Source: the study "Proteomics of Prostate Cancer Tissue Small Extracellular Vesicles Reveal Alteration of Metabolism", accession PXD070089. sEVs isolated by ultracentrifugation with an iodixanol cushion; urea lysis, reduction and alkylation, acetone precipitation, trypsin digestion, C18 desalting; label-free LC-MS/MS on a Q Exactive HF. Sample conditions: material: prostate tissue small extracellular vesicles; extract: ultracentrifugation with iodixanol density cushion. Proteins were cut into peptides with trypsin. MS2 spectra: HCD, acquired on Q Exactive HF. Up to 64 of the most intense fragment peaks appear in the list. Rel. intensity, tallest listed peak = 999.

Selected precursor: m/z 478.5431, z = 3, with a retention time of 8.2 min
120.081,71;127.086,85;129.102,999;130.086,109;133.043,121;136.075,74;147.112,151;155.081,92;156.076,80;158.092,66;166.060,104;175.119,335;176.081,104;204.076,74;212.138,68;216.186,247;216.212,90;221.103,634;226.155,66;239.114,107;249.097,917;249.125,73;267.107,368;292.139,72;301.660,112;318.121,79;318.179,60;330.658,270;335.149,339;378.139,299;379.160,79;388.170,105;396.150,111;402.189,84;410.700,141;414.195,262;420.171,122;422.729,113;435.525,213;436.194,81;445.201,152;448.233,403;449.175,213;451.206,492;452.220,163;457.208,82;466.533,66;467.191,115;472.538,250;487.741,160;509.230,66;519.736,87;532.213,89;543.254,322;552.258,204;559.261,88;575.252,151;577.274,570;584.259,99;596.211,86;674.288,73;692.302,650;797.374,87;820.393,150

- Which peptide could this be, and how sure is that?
  EHEAM[Oxidation]KDELC[Carbamidomethyl]R - 99%

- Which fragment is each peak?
  133.04 [immonium C(cam)]; 158.09 [y1-NH3]; 175.12 [y1]; 239.11 [a2]; 249.10 [b2-H2O]; 267.11 [b2]; 318.12 [y2-NH3]; 335.15 [y2]; 378.14 [b3-H2O]; 396.15 [b3]; 402.19 [y6-NH3++]; 410.70 [y6++]; 420.17 [b7-H2O++]; 435.53 [y10+++]; 448.23 [y3]; 449.18 [b4-H2O]; 457.21 [prec-CH4SO+++]; 467.19 [b4]; 472.54 [prec-H2O+++]; 487.74 [y8-CH4SO++]; 519.74 [y8++]; 552.26 [y9-CH4SO++]; 559.26 [y4-H2O]; 575.25 [y9-H2O++]; 577.27 [y4]; 584.26 [y9++]; 596.21 [b5-H2O]; 674.29 [y5-H2O]; 692.30 [y5]; 820.39 [y6]